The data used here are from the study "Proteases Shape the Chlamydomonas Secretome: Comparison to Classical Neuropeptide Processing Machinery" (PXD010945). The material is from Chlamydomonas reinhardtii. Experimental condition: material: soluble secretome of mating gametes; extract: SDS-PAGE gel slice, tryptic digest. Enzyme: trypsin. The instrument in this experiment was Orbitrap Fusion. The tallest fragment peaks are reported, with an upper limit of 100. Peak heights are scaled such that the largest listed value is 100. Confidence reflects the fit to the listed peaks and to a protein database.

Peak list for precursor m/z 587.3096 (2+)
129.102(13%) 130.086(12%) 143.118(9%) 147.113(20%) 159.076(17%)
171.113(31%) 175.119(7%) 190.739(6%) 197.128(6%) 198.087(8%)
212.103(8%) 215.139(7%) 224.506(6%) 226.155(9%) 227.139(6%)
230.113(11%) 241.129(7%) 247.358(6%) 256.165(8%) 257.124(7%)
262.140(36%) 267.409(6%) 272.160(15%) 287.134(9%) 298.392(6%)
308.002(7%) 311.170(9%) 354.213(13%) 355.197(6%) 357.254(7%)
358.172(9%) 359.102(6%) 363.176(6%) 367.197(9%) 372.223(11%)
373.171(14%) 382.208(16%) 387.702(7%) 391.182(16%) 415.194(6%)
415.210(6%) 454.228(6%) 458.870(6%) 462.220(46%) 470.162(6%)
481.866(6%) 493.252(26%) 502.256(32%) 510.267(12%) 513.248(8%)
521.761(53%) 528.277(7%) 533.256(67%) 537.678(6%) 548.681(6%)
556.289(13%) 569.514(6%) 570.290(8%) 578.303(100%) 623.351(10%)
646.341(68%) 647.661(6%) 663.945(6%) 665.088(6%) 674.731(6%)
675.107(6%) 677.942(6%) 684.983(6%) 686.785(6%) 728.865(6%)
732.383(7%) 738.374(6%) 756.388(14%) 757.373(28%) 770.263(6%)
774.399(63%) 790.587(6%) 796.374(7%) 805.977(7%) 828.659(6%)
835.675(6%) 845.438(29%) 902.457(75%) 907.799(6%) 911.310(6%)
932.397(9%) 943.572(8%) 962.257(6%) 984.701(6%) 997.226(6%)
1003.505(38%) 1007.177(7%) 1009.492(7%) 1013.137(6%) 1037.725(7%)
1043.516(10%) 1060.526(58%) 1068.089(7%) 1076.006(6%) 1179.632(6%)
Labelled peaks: 147.113 is y1 | 262.140 is y2 | 391.182 is y3 | 462.220 is y4 | 533.256 is y5 | 646.341 is y6 | 774.399 is y7 | 387.702 is y7^2+ | 845.438 is y8 | 902.457 is y9 | 1003.505 is y10 | 502.256 is y10^2+ | 1060.526 is y11 | 171.113 is b2 | 272.160 is b3 | 528.277 is b6 | 129.102 is y1-H2O | 130.086 is y1-NH3 | 373.171 is y3-H2O | 756.388 is y7-H2O | 757.373 is y7-NH3 | 493.252 is y10-H2O^2+ | 521.761 is y11-H2O^2+ | 311.170 is b4-H2O | 382.208 is b5-H2O | 510.267 is b6-H2O | 623.351 is b7-H2O | 1009.492 is b11-H2O | 143.118 is a2 | 578.303 is parent-H2O^2+ | 159.076 is internal-GT | 212.103 is internal-TGA-H2O | 230.113 is internal-TGA | 256.165 is internal-LAA | 257.124 is internal-GAQ | 287.134 is internal-GTGA | 358.172 is internal-TGAQ
Candidate sequences: {"LGTGAQLAAEDK": "confident"}
Calculated mass: 1172.6037 Da; Precursor error: +0.8 ppm; Matched intensity: 70%; Cleavages seen: 11 of 11; From protein: Uncharacterized protein (CHLRE_06g298350v5, A8IP37); Protein positions: 86-97; Protein's organism: Chlamydomonas reinhardtii